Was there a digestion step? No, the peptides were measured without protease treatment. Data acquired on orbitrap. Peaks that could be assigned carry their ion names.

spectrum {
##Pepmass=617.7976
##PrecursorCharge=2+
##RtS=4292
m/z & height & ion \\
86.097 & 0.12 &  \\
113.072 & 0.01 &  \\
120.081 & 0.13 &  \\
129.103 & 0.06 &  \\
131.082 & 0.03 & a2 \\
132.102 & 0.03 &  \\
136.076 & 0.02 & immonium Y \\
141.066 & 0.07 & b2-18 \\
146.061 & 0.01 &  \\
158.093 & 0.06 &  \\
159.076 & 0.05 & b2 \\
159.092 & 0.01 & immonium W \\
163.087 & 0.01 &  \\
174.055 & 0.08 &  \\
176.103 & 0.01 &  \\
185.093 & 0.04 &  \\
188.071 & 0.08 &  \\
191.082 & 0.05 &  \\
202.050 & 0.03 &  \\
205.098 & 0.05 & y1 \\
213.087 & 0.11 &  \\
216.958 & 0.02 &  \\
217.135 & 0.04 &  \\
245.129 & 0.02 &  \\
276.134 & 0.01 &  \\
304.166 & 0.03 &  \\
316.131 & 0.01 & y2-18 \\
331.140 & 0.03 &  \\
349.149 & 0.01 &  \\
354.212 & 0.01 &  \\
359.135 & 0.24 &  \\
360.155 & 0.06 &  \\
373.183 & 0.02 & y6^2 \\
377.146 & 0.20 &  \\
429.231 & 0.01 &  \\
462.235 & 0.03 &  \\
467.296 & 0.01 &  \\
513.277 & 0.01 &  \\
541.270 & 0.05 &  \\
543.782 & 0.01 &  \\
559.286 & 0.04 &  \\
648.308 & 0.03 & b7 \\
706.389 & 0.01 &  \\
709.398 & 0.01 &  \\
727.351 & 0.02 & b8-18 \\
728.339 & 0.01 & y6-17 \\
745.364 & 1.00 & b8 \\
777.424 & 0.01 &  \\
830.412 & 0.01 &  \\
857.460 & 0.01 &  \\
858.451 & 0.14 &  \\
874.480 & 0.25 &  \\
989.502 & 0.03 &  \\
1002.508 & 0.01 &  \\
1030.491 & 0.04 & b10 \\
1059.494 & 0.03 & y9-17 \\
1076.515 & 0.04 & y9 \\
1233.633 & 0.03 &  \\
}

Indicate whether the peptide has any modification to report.
Modifications to report: none.

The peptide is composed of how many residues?
A total of 11 residues.

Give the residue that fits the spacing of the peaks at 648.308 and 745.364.
gap=97.056; residue=proline (P); residue mass=97.053

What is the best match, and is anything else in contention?
GTAYPASPREW, 0.98
Likely also present: FPDPAGKLNQF, charge 2, m/z 617.32; its peaks: b2 = 245.129, b3 = 360.155, y6 = 706.389, y7 = 777.424, y8 = 874.480, y9 = 989.502